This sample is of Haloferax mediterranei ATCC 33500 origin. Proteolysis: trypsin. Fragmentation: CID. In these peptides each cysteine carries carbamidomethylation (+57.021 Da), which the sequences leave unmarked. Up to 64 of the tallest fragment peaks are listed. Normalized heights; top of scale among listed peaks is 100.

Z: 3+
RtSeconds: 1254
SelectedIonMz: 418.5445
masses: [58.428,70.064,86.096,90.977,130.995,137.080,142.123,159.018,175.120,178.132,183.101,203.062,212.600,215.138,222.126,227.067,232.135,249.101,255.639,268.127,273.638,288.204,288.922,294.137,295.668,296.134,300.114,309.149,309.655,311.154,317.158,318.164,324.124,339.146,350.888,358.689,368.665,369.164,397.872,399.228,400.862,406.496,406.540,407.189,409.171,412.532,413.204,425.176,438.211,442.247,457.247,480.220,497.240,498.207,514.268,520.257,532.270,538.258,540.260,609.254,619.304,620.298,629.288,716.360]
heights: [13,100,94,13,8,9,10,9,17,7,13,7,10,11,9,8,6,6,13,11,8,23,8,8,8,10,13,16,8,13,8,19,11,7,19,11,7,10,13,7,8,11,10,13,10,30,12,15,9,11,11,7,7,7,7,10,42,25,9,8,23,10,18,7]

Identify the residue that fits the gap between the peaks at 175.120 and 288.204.
Measured gap 113.084 versus residue mass 113.084: a match to leucine or isoleucine (L/I).

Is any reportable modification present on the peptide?
No.

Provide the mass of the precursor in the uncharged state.
Taking the proton mass 1.00728 off the m/z and then multiplying by 3 gives 1252.612 Da.

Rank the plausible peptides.
IEHGTPSDEIR, probability 99%

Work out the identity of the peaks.
70.064 [immonium P] | 86.096 [immonium L/I] | 532.270 [y4] | 412.532 [p-H2O^3+] | 538.258 [b5] | 288.204 [y2] | 619.304 [y5] | 318.164 [b6^2+] | 175.120 [y1] | 215.138 [a2] | 358.689 [y6^2+] | 520.257 [b5-H2O] | 540.260 [b10^2+] | 716.360 [y6] | 399.228 [y3-H2O] | 514.268 [y4-H2O] | 497.240 [y9-H2O^2+]

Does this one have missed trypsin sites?
The peptide contains none.

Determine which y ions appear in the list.
y1, y2, y4, y5 and y6.